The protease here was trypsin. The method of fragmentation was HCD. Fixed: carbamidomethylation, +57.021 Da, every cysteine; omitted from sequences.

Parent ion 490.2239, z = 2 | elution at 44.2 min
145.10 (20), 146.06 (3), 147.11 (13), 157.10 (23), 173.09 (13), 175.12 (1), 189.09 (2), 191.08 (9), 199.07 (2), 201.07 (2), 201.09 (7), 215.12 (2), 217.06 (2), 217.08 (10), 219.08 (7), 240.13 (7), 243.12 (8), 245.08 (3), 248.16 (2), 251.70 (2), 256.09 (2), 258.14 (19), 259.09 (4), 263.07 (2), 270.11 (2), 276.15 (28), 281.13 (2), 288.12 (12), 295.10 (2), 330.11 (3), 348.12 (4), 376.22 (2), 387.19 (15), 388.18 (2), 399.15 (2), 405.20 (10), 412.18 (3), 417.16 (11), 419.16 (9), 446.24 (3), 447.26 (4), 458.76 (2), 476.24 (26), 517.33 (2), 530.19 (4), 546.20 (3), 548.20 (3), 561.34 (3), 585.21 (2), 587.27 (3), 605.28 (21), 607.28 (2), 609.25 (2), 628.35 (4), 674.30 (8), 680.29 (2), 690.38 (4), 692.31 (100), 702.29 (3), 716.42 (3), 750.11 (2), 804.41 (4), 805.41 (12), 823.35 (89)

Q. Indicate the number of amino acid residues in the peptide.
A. It has 9 residues.

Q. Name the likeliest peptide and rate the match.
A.
- GVMSEAEEK (very strong, 99%)

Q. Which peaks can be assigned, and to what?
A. 147.11: y1, 157.10: b2, 189.09: SE-CO internal, 191.08: MS-CO internal, 199.07: SE-H2O internal, 201.07: MS-H2O internal, 201.09: EA internal, 217.08: SE internal, 219.08: MS internal, 258.14: y2-H2O, 259.09: EE internal, 276.15: y2, 348.12: MSE internal, 387.19: y3-H2O, 405.20: y3, 412.18: y7²⁺, 419.16: MSEA internal, 476.24: y4, 587.27: y5-H2O, 605.28: y5, 674.30: y6-H2O, 692.31: y6, 823.35: y7
Further peaks fit a co-eluting peptide: TADELAGATK/2 at m/z 488.75, with 173.09: b2, 248.16: y2, 288.12: b3, 376.22: y4, 417.16: b4, 447.26: y5, 804.41: y8